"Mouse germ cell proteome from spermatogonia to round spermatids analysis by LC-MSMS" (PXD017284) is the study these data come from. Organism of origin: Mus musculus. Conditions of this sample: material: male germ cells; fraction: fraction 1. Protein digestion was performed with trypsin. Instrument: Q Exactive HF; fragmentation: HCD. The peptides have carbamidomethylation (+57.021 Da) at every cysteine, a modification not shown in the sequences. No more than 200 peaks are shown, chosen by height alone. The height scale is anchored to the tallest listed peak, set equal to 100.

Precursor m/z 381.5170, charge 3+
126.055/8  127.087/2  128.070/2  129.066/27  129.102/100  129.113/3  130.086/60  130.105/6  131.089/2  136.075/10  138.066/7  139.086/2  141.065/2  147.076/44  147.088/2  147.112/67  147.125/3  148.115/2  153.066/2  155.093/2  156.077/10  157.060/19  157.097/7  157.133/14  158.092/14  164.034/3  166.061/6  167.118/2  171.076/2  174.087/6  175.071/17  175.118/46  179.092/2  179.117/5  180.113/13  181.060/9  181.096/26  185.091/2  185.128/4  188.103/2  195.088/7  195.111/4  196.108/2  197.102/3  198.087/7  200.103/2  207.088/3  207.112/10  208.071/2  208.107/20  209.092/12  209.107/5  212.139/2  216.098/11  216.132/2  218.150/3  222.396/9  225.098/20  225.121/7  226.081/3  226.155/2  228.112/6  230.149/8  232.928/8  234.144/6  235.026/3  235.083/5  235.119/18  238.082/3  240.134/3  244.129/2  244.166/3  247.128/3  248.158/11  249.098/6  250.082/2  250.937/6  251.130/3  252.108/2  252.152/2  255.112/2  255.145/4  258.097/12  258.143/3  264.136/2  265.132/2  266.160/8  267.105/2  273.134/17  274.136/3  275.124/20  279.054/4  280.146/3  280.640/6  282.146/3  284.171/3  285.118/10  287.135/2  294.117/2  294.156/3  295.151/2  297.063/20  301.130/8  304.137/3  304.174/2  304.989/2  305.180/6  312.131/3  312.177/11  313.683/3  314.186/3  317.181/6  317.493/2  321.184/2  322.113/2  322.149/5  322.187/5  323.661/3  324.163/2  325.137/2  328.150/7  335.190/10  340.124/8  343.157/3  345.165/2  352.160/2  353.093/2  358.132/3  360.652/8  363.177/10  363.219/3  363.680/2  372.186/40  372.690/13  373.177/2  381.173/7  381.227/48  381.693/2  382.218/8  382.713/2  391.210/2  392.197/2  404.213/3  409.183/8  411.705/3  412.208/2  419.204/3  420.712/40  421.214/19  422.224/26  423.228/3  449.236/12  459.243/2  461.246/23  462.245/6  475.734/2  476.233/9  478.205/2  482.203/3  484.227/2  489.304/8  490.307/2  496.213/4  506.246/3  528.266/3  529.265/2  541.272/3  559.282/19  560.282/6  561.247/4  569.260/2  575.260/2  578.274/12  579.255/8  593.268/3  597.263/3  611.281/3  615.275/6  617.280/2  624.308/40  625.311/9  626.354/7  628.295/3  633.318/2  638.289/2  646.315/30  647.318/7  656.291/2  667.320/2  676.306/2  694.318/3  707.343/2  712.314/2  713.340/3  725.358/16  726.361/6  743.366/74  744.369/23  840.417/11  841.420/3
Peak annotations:
ion	m/z
y_1 +K	147.112
y_2 +T	248.158
y_3 +S	335.190
y_4 +S	422.224
y_5 +H	559.282
y_5++	280.146
y_6 +S	646.315
y_6++	323.661
y_7 +P	743.366
y_7++	372.186
y_8 +P	840.417
y_8++	420.712
b_2 +SS	175.071
y_1-H2O	129.102
y_1-NH3	130.086
y_2-H2O	230.149
y_3-H2O	317.181
y_4-H2O	404.213
y_5-H2O	541.272
y_6-H2O	628.295
y_7-H2O	725.358
y_7-H2O++	363.177
y_8-H2O++	411.705
y_9-H2O++	475.734
y_9-NH3++	476.233
b_2-H2O	157.060
b_3-H2O	285.118
b_7-H2O++	352.160
a_2	147.076
internal PPS-H2O	264.136
internal PPS	282.146
internal SHS-H2O	294.117
internal PSH-H2O	304.137
internal SHS	312.131
internal PSH	322.149
internal PSHS	409.183
internal PPSH	419.204
internal PSHSS	496.213
internal PPSHSS	593.268
internal PSHSST	597.263
y_1-H2O isotope	130.105
y_1-NH3 isotope	131.089
y_1 isotope	148.115
y_6++ isotope	324.163
y_7-H2O++ isotope	363.680
y_7++ isotope	372.690
y_8-H2O++ isotope	412.208
y_8++ isotope	421.214
y_4 isotope	423.228
y_5 isotope	560.282
y_6 isotope	647.318
y_7-H2O isotope	726.361
y_7 isotope	744.369
y_8 isotope	841.420
Best hit: SSQPPSHSSTK
How sure: 99%
Mods: none; Calculated mass: 1141.5364 Da; Mass error: -6.3 ppm; Share of listed intensity explained: 46%; Bond coverage: 9 of 10; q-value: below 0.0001; Precursor neutral mass: 1141.529 Da